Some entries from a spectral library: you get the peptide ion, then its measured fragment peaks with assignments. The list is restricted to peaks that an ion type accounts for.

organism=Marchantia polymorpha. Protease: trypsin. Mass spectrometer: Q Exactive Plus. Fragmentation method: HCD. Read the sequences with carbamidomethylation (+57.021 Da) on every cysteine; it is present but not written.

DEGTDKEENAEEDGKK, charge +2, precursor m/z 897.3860
129.102  54 y1-18; 147.113  28 y1; 186.123  11 internal GK; 217.081  12 a2; 245.077  17 b2;
332.229  42 y3; 403.149  13 b4; 447.257  21 y4; 638.810  17 y11(2+); 696.314  20 y12(2+);
766.347  12 y14-18(2+); 766.848  13 y14-17(2+); 775.345  84 y14(2+); 776.372  11 y7; 830.877  20 y15-18(2+);
839.873  58 y15(2+); 888.379  100 precursor-18(2+); 890.416  21 y8; 904.356  17 b8; 1019.476  23 y9;
1148.500  37 y10; 1462.521  28 b13
Probability: 0.99